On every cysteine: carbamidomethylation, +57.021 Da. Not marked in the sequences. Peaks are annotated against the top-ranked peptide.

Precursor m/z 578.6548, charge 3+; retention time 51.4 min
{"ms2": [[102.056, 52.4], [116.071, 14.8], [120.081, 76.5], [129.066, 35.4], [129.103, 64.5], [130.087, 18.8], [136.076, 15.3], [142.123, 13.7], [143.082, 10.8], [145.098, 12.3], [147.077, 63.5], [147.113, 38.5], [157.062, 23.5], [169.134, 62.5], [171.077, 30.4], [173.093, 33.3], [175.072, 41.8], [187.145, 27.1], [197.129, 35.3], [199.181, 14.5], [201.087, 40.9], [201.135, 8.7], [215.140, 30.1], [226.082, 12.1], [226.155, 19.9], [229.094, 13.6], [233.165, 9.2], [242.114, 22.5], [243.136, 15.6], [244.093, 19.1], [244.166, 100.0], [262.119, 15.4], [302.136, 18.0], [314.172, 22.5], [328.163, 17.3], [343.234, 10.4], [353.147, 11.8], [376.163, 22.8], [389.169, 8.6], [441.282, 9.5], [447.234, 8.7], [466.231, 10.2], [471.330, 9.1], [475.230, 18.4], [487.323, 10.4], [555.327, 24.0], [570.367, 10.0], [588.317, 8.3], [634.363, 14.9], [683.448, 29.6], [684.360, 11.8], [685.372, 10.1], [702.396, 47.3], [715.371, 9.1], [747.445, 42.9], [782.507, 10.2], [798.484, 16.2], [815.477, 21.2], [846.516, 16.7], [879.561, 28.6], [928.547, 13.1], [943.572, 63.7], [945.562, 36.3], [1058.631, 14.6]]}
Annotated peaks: 147.113 [y1], 244.166 [y2], 343.234 [y3], 471.330 [y4], 798.484 [y7], 945.562 [y8], 1058.631 [y9], 175.072 [b2], 129.103 [y1-H2O], 130.087 [y1-NH3], 226.155 [y2-H2O], 157.062 [b2-H2O], 244.093 [b3-H2O], 147.077 [a2], 302.136 [int. TAE], 314.172 [int. AEL], 328.163 [int. NNV], 376.163 [int. FNN], 389.169 [int. STAE], 441.282 [int. NVKV], 475.230 [int. FNNV], 102.056 [immonium E], 120.081 [immonium F]
Putative IDs:
1. SSSTAELIFNNVKVPK (99%)
Precursor error: +3.8 ppm
Matched intensity: 45%
Bond coverage: 8 of 15
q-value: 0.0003
Observed mass: 1732.943 Da
Likely also present: LTPVLM(+15.99)VGALK [z=2] - 215.140 [b2], 487.323 [y5], 634.363 [y6], 747.445 [y7], 846.516 [y8], 943.572 [y9]

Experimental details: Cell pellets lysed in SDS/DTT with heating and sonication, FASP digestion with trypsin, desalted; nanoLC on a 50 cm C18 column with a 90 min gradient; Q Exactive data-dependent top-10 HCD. Sample conditions: material: cell pellet. Cleaved with trypsin. The mass spectrometer used for acquisition was Q Exactive.